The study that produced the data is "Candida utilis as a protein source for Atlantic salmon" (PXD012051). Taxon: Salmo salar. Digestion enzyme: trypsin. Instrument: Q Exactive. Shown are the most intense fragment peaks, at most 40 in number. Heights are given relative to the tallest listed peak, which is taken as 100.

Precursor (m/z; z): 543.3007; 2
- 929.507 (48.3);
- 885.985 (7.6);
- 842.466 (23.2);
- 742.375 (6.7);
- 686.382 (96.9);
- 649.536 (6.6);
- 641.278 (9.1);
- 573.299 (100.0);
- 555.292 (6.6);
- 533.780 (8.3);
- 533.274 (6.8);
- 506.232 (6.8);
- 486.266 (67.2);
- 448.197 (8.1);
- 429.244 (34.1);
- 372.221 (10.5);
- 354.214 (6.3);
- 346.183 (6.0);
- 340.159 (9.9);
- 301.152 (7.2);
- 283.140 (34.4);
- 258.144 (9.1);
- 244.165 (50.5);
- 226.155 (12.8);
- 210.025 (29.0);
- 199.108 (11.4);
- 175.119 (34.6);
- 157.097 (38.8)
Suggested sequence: GVSGVLSGPGQK [99%]
Modifications: none; Chemical formula: C46H80N14O16; Calculated mass: 1084.5877 Da; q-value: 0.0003; Protein match: Complement C1q subcomponent subunit C (c1qc, A0ABM3CI90); Location: 53-64; Precursor neutral mass: 1084.587 Da
Labelled peaks:
429.244  y4
486.266  y5
573.299  y6
686.382  y7
842.466  y9
929.507  y10
157.097  b2
301.152  b4
258.144  y2-NH3
555.292  y6-H2O
283.140  b4-H2O
340.159  internal-GPGQ